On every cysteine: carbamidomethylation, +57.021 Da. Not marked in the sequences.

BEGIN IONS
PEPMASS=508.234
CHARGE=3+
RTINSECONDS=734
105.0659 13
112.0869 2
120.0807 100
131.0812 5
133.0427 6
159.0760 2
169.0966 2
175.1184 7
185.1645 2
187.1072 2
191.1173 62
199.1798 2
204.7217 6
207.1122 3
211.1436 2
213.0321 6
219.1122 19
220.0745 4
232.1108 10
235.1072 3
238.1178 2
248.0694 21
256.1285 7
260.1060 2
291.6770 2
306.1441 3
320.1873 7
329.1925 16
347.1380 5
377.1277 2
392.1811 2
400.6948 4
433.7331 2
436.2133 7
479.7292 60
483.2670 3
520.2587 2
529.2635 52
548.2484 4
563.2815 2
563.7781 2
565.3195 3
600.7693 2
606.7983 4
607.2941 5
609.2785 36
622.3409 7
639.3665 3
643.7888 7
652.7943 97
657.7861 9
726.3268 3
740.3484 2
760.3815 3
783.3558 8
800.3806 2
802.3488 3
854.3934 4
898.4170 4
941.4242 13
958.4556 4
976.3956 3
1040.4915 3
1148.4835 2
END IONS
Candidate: unidentified

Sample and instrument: Sampled organism(s): Mus musculus. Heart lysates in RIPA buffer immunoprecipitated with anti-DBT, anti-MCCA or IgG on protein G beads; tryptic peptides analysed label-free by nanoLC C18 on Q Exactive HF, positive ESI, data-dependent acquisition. Sample conditions: treatment: anti-MCCA antibody pull-down. The peptides result from digestion with trypsin. Acquired with HCD fragmentation.